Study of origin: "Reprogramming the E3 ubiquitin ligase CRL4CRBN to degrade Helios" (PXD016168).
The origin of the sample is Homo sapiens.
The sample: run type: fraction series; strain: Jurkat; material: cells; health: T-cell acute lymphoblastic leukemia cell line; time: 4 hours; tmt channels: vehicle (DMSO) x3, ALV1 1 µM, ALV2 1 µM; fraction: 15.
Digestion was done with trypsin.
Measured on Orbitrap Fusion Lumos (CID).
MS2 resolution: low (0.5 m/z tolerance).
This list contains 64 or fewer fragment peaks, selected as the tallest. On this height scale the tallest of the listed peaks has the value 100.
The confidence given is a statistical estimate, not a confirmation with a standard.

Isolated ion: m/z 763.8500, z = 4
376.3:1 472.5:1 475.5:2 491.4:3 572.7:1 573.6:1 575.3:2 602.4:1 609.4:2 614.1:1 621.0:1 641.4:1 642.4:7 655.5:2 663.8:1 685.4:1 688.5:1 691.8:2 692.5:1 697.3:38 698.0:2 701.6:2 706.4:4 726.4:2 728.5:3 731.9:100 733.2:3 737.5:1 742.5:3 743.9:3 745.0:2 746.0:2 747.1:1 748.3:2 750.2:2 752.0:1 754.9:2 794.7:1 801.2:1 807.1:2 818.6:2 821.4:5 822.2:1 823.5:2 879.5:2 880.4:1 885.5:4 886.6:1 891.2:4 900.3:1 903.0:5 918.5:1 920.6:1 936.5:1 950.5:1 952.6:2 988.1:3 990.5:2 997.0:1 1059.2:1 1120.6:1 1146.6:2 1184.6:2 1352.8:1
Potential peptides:
#1 [TMT6plex]-FEDEEAQAVYWHSSAHIMGEAMER - 99%
Modified residues: a TMT 6/10/11-plex tag on the N-terminus | Monoisotopic mass: 3051.3694 Da | Error: +0.5 ppm | Explained intensity: 7% | Protein's organism: Homo sapiens
Labelled peaks:
728.5  y13 2+
821.4  y14 2+
823.5  y7
879.5  b5
880.4  b5 isotope
952.6  y16 2+
988.1  y17 2+